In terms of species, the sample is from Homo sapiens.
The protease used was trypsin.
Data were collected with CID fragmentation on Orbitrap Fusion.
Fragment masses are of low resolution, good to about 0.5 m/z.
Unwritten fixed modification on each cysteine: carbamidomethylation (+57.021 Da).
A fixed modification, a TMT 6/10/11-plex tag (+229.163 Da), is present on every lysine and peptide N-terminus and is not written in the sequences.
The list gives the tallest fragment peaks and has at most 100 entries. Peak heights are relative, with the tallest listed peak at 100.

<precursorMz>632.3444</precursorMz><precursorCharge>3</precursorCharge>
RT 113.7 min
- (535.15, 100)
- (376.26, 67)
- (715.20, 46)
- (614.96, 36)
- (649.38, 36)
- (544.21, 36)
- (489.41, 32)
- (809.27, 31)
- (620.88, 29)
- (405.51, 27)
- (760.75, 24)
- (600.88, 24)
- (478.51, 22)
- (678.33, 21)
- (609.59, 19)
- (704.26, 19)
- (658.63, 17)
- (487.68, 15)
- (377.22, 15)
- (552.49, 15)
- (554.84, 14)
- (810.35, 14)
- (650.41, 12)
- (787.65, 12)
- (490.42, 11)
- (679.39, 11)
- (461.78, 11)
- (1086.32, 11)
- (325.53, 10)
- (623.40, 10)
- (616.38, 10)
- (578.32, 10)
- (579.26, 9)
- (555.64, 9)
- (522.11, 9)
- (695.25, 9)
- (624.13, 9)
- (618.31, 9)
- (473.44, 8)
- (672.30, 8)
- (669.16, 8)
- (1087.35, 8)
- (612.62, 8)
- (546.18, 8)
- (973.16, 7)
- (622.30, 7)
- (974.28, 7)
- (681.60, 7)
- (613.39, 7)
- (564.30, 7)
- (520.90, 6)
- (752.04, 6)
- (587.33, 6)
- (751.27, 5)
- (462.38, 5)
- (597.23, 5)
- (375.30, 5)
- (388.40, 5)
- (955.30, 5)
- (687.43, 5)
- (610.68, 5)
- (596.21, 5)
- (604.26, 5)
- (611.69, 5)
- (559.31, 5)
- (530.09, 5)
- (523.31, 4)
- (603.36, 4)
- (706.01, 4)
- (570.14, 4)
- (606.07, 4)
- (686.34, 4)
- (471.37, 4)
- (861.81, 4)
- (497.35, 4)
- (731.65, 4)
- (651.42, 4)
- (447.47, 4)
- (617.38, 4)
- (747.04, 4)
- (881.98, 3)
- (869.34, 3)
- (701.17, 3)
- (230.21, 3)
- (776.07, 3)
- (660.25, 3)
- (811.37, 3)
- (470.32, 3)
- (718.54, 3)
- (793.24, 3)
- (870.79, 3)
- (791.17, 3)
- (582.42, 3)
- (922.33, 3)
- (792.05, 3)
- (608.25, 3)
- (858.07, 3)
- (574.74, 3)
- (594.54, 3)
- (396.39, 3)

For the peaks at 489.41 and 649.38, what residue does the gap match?
A difference of 159.97 is observed; it matches cysteine (C) with carbamidomethylation, residue mass 160.03.

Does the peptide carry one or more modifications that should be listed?
No.

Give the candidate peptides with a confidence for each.
YEVGPPTLCCLK
Est. probability: 99%

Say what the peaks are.
376.26 is y1, 377.22 is y1 13C, 461.78 is y5++, 471.37 is y2-H2O, 487.68 is b7++, 489.41 is y2, 490.42 is y2 13C, 522.11 is b2, 544.21 is b8++, 603.36 is b3-H2O, 609.59 is y8++, 614.96 is b9-H2O++, 624.13 is b9++, 649.38 is y3, 650.41 is y3 13C, 678.33 is b4, 679.39 is b4 13C, 687.43 is y10++, 704.26 is b10++, 760.75 is b11++, 809.27 is y4, 810.35 is y4 13C

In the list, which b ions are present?
b2, b4, b7, b8, b9, b10 and b11.

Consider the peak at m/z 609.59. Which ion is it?
mz=609.59; ion=y8++; description=the last 8 residues (PPTLCCLK), charge 2+